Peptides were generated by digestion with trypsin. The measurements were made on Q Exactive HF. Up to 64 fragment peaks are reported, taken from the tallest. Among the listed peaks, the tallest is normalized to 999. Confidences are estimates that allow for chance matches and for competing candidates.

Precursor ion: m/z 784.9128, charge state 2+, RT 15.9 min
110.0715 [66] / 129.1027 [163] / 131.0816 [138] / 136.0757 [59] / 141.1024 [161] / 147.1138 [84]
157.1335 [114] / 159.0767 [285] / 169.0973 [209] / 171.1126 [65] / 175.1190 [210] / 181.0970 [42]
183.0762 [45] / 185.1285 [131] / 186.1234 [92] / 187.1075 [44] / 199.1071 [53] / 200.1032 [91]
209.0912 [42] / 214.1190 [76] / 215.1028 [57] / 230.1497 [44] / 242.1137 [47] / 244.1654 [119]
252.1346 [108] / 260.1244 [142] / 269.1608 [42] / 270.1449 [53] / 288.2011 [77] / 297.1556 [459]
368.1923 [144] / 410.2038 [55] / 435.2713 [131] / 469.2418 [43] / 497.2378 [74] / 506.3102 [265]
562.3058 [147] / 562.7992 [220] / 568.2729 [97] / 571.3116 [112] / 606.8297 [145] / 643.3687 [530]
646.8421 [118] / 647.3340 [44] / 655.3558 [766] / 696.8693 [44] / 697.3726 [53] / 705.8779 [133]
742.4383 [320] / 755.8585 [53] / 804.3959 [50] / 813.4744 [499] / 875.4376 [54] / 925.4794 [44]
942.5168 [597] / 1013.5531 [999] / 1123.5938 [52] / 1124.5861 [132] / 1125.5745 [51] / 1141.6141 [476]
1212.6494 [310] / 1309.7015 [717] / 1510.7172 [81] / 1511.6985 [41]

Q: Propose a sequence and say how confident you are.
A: SATPAQAQ(deam)AVHAFIR [0.99]

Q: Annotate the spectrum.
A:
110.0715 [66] imm. H / 129.1027 [163] unassigned / 131.0816 [138] a2 / 136.0757 [59] unassigned / 141.1024 [161] internal-PA-CO / 147.1138 [84] unassigned
157.1335 [114] unassigned / 159.0767 [285] b2 / 169.0973 [209] internal-PA / 171.1126 [65] internal-AV / 175.1190 [210] y1 / 181.0970 [42] internal-TP-H2O
183.0762 [45] unassigned / 185.1285 [131] unassigned / 186.1234 [92] unassigned / 187.1075 [44] unassigned / 199.1071 [53] internal-TP / 200.1032 [91] internal-AQ
209.0912 [42] unassigned / 214.1190 [76] unassigned / 215.1028 [57] unassigned / 230.1497 [44] unassigned / 242.1137 [47] b3-H2O / 244.1654 [119] unassigned
252.1346 [108] internal-ATP-H2O / 260.1244 [142] b3 / 269.1608 [42] unassigned / 270.1449 [53] internal-ATP / 288.2011 [77] y2 / 297.1556 [459] internal-PAQ
368.1923 [144] internal-PAQA / 410.2038 [55] b5-H2O / 435.2713 [131] y3 / 469.2418 [43] unassigned / 497.2378 [74] internal-PAQAQ(deam) / 506.3102 [265] y4
562.3058 [147] unassigned / 562.7992 [220] y10-NH3 2+ / 568.2729 [97] internal-PAQAQ(deam)A / 571.3116 [112] y10 2+ / 606.8297 [145] y11 2+ / 643.3687 [530] y5
646.8421 [118] y12-NH3 2+ / 647.3340 [44] unassigned / 655.3558 [766] y12 2+ / 696.8693 [44] y13-H2O 2+ / 697.3726 [53] y13-NH3 2+ / 705.8779 [133] y13 2+
742.4383 [320] y6 / 755.8585 [53] unassigned / 804.3959 [50] unassigned / 813.4744 [499] y7 / 875.4376 [54] unassigned / 925.4794 [44] unassigned
942.5168 [597] y8 / 1013.5531 [999] y9 / 1123.5938 [52] unassigned / 1124.5861 [132] y10-NH3 / 1125.5745 [51] unassigned / 1141.6141 [476] y10
1212.6494 [310] y11 / 1309.7015 [717] y12 / 1510.7172 [81] unassigned / 1511.6985 [41] unassigned

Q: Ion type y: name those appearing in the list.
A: y1, y2, y3, y4, y5, y6, y7, y8, y9, y10, y11, y12 and y13.

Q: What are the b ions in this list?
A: b2 and b3.

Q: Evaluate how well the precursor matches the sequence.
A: +0.2 ppm, based on a calculated m/z of 784.9126.

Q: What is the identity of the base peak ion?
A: m/z 1013.5531, ion y9, the last 9 residues (AQAVHAFIR), charge 1+.